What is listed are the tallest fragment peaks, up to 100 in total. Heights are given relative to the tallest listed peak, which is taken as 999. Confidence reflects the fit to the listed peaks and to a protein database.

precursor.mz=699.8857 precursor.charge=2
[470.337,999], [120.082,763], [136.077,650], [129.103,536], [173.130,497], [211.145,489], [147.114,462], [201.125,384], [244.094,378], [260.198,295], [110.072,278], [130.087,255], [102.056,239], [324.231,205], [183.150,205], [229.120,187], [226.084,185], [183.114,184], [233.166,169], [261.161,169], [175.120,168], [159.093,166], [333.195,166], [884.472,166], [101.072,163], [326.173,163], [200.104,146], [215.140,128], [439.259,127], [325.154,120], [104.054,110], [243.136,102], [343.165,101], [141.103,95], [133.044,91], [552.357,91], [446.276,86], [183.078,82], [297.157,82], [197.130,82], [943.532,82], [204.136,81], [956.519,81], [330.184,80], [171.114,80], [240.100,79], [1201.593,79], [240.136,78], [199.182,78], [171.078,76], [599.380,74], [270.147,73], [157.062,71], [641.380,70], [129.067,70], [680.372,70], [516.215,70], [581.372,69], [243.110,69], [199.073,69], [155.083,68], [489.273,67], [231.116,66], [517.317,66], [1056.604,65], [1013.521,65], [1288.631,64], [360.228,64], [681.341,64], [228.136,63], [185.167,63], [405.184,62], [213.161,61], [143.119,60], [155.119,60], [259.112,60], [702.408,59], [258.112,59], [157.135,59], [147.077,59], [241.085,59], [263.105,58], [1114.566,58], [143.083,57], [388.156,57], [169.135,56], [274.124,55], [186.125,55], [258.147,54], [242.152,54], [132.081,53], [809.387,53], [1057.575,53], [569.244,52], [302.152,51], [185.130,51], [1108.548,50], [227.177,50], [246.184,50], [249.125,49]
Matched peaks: 147.114 y1 +K, 246.184 y2 +V, 360.228 y3 +N, 489.273 y4 +E, 943.532 y8, 1056.604 y9 +L, 244.094 b2 +EN, 343.165 b3 +V, 129.103 y1-H2O, 130.087 y1-NH3, 226.084 b2-H2O, 325.154 b3-H2O, 102.056 a1, 101.072 imm(Q)
Candidate: ENVLNQVLENVK, 90%
Modifications: none | Formula: C60H103N17O21 | Monoisotopic mass: 1397.7514 Da | Share of listed intensity explained: 20% | Bond coverage: 7 of 11 | Protein match: Enoyl reductase (ER) domain-containing protein (CAALFM_C205570CA, Q59T48) | Residues: 212-223 | Organism: Candida albicans | Observed mass: 1397.757 Da

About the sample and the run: Sample source (organism): Candida albicans. Conditions of this sample: material: isolated mitochondria; extract: FASP trypsin digest. Cleaved with trypsin. Recorded with HCD fragmentation (instrument: LTQ Orbitrap Elite).